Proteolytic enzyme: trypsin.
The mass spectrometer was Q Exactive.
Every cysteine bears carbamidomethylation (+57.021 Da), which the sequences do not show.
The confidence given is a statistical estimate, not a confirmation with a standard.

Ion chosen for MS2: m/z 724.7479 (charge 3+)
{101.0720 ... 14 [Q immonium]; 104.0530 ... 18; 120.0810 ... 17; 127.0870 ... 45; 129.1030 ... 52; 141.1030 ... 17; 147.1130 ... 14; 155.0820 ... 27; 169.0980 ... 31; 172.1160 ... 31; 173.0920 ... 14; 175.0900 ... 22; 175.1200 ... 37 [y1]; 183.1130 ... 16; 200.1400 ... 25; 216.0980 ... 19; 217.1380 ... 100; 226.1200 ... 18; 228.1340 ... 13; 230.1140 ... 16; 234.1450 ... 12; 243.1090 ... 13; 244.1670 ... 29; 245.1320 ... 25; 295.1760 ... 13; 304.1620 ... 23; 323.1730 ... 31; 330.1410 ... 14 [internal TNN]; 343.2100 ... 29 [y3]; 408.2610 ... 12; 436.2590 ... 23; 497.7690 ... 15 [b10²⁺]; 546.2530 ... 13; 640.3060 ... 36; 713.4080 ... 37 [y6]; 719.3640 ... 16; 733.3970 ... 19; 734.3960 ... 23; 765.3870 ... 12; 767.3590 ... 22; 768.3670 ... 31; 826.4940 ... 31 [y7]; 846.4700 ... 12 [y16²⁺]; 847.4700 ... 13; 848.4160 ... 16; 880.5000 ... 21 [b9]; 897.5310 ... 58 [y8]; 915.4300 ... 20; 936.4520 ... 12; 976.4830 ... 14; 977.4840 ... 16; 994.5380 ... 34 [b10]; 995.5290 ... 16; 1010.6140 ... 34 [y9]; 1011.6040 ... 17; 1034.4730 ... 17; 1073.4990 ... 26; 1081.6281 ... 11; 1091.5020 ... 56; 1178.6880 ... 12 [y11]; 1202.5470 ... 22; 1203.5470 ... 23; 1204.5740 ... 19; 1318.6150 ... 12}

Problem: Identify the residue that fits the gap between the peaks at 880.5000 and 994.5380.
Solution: The step is 114.0380; asparagine (N) has residue mass 114.0429 and matches it.

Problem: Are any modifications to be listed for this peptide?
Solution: No modification to report.

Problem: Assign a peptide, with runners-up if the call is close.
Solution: KPGPTAITNNPALAINQKPAR
How sure: very high, 99%

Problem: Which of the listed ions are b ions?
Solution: b9 and b10.

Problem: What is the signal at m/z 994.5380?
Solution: Peak m/z 994.5380 -> b10: the first 10 residues (KPGPTAITNN), charge 1+.

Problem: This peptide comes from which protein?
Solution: Cell division control protein 73 C-terminal domain-containing protein (NCU16790, V5IND2), residues 212 to 232.

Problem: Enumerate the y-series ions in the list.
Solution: y1, y3, y6, y7, y8, y9, y11 and y16.